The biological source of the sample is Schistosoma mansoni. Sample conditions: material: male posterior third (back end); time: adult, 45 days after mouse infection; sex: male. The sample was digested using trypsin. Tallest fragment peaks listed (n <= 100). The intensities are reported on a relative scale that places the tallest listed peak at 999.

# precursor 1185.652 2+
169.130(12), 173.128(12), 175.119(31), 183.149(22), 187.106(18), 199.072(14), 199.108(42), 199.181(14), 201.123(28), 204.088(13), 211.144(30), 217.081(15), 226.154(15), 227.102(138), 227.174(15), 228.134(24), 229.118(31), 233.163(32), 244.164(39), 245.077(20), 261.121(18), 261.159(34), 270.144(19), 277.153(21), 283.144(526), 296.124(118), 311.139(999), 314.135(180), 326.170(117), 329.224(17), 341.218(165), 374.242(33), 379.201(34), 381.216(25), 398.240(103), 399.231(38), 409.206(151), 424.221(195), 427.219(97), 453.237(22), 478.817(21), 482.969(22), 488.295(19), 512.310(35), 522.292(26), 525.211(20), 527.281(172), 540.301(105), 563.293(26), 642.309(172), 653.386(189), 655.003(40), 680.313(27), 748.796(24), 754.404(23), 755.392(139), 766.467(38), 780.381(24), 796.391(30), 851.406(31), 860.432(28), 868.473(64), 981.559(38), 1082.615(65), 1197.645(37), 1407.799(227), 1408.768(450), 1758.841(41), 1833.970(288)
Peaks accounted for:
y2 +PK	244.164
y3 +P	341.218
y4 +G	398.240
y5 +E	527.281
y6 +D	642.309
y7 +I	755.392
y8 +L	868.473
y9 +L	981.559
y10 +T	1082.615
y11 +D	1197.645
y17	1833.970
b2 +YF	311.139
b3 +I	424.221
y2-H2O	226.154
y4-NH3	381.216
a2	283.144
internal SL-CO	173.128
internal LP-CO	183.149
internal ES-H2O	199.072
internal PE-CO	199.108
internal IL-CO	199.181
internal SL	201.123
internal LP	211.144
internal ES	217.081
internal PE	227.102
internal IL	227.174
internal LD	229.118
internal FI-CO	233.163
internal DE	245.077
internal FI	261.159
internal PES-H2O	296.124
internal PES	314.135
internal PLD	326.170
internal FIL	374.242
internal LPES	427.219
internal PLDTL	540.301
internal PLDTLL	653.386
Likeliest peptide: YFILPESLPLDTLLIDEGPPK [very likely, 90%]
Calculated mass: 2369.2770 Da | Explained intensity: 73% | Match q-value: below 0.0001 | Organism: Schistosoma mansoni | Observed mass: 2369.289 Da | Stretches of unproven order: Y1-F2, P5-L10, P20-K21